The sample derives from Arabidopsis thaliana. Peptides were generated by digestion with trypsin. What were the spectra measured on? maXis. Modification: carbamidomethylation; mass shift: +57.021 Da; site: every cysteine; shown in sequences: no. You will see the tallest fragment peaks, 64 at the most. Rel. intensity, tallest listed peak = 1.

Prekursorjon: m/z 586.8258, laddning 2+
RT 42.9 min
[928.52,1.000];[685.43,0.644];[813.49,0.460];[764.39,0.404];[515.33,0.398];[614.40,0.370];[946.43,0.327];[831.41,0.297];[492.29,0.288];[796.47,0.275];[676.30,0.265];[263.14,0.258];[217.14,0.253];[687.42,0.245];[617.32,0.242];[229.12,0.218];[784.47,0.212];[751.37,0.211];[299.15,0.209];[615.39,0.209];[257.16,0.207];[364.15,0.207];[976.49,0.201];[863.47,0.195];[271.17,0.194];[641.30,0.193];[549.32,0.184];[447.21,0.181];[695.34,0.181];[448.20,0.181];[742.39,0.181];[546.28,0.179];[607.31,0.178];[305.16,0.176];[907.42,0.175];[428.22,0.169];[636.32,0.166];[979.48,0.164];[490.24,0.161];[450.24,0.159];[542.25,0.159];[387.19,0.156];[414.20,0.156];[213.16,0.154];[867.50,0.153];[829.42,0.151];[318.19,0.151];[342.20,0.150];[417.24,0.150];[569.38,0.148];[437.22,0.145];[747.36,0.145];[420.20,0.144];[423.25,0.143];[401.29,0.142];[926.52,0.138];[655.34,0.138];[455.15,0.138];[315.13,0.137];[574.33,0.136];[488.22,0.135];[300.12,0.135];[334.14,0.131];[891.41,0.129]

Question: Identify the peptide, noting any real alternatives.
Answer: MLDQAVQLVR - almost certain, 99%

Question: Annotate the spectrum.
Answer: 928.52 = y8 | 685.43 = y6 | 813.49 = y7 | 515.33 = y4 | 614.40 = y5 | 796.47 = y7-NH3 | 217.14 = a2 | 257.16 = y2-NH3 | 641.30 = b6-NH3 | 414.20 = internal-DQAV | 315.13 = internal-DQA | 488.22 = b4

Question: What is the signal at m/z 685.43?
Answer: That peak, m/z 685.43, is y6: the last 6 residues (AVQLVR), charge 1+.

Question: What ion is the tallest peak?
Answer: m/z 928.52 is due to y8, that is, the last 8 residues (DQAVQLVR), charge 1+.

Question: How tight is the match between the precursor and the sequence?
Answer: Theoretical m/z 586.8264; mass error -1.1 ppm.

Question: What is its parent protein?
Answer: rRNA (cytosine-C(5))-methyltransferase NOP2C (NOP2C, Q84MA1), residues 497 to 506; it is shared, with other genes numbering 4.